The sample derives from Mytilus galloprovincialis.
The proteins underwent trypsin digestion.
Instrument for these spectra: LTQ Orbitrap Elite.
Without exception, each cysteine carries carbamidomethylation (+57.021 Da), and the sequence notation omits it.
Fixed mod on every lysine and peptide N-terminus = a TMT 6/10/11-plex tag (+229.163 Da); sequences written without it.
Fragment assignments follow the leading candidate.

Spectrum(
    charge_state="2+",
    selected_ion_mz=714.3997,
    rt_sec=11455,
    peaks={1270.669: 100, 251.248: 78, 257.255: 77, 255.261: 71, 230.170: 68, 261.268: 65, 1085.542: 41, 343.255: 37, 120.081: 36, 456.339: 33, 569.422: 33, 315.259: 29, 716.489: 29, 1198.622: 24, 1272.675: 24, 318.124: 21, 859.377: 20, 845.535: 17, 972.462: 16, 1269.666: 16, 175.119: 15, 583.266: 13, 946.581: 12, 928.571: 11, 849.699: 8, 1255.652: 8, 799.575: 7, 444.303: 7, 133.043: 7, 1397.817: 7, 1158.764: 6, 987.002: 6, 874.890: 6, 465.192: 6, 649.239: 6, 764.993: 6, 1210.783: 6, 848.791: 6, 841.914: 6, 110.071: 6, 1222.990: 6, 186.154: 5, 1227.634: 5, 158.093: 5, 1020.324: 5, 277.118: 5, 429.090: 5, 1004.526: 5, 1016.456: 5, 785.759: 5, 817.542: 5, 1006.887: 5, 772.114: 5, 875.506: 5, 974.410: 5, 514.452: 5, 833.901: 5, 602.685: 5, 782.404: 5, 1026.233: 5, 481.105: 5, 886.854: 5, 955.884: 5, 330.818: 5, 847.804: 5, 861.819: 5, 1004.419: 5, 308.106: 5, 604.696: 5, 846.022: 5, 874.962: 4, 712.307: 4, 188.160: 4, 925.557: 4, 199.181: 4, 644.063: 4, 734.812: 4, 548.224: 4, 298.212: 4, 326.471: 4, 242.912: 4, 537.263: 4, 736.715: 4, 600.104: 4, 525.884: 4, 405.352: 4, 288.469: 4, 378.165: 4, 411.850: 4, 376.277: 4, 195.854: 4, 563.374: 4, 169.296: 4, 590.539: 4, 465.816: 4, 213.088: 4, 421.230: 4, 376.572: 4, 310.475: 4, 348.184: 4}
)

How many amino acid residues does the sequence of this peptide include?
The peptide has 9 residues.

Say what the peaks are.
175.119: y1
583.266: y4
712.307: y5
859.377: y6
972.462: y7
1085.542: y8
343.255: b1
456.339: b2
569.422: b3
716.489: b4
845.535: b5
946.581: b6
158.093: y1-NH3
318.124: y2-NH3
465.192: y3-NH3
928.571: b6-H2O
315.259: a1
817.542: a5
378.165: int(FET)
120.081: Imm-F
133.043: Imm-C(cam)
230.170: whole tag

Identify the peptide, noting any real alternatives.
LLIFETFCR
Estimated confidence: high

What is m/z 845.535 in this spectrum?
The peak at m/z 845.535 is b5: the first 5 residues (LLIFE), charge 1+.